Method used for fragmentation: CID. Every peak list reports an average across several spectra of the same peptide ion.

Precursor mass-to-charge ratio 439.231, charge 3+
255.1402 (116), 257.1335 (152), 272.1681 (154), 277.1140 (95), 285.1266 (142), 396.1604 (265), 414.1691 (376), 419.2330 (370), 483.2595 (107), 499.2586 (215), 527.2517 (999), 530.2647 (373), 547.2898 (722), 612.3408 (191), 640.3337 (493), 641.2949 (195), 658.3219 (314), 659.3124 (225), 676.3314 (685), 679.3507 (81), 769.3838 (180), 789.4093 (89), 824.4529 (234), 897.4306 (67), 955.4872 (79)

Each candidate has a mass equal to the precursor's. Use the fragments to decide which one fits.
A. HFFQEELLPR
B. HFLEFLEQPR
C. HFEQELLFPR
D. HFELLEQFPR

D; HFELLEQFPR. Matched ions (b and y): 2 for A, 4 for B, 5 for C and 11 for D.

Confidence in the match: very strong
Peak labels: 527.2517 [b4]; 547.2898 [y4]; 676.3314 [y5]; 640.3337 [b5]; 414.1691 [b3]; 530.2647 [y4-NH3]; 419.2330 [y3]; 658.3219 [y5-H2O]; 396.1604 [b3-H2O]; 499.2586 [a4]; 612.3408 [a5]; 769.3838 [b6]; 272.1681 [y2]; 257.1335 [a2]; 285.1266 [b2]; 255.1402 [y2-NH3]; 277.1140 [int(FE)]; 789.4093 [y6]; 897.4306 [b7]